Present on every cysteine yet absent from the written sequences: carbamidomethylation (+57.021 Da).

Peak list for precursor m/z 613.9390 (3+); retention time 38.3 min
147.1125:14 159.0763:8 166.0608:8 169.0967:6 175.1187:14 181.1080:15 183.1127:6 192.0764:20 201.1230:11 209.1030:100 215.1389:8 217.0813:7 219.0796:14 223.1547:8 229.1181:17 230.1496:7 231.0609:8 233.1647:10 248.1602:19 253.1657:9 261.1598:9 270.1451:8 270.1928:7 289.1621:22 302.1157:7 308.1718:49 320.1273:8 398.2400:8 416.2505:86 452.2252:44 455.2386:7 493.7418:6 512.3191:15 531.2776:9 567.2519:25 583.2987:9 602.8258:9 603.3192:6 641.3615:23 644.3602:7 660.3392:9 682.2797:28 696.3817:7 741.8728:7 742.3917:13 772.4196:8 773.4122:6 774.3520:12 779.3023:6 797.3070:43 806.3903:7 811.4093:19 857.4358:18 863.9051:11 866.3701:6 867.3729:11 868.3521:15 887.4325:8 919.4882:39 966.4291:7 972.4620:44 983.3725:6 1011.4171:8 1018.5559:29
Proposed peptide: IRLEETDDADDDYGGR
Reliability: almost certain, 99%
Elemental formula: C74H114N22O33
Calculated monoisotopic mass: 1838.7919 Da
Bonds covered: 11 of 15
Protein match: Calpain-1 catalytic subunit (CAPN1, A0A6J2C0R7)
Protein positions: 399-414
Observed mass: 1838.795 Da
Stretches of unproven order: I1-R2, L3-E4, T6-D7
Matched peaks: {"y1": 175.12, "b2-17": 253.17, "b2": 270.19, "y3": 289.16, "y4": 452.23, "b4": 512.32, "y5": 567.25, "b5": 641.36, "y6": 682.28, "y7-18": 779.30, "y7": 797.31, "b7": 857.44, "b8": 972.46, "y9": 983.37}
Likely interfering peptide: AHVFQIDPATK/2 at m/z 613.83, with y1 147.11, b2 209.10, y2 248.16, b3 308.17, y4 416.25, b4 455.24, y5 531.28, b5 583.30, y6 644.36, b6 696.38, y7 772.42, b7 811.41, y8 919.49, y9 1018.56

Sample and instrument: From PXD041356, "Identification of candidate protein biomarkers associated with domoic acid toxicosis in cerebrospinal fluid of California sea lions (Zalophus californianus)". The sample was obtained from Zalophus californianus. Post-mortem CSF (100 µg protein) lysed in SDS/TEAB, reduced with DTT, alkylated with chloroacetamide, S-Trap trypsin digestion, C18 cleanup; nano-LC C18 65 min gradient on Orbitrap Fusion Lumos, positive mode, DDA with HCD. Conditions of this sample: material: cerebrospinal fluid; setting: stranded animals in rehabilitation, collected post-mortem. Protein digestion was performed with trypsin. The instrument in this experiment was Orbitrap Fusion Lumos.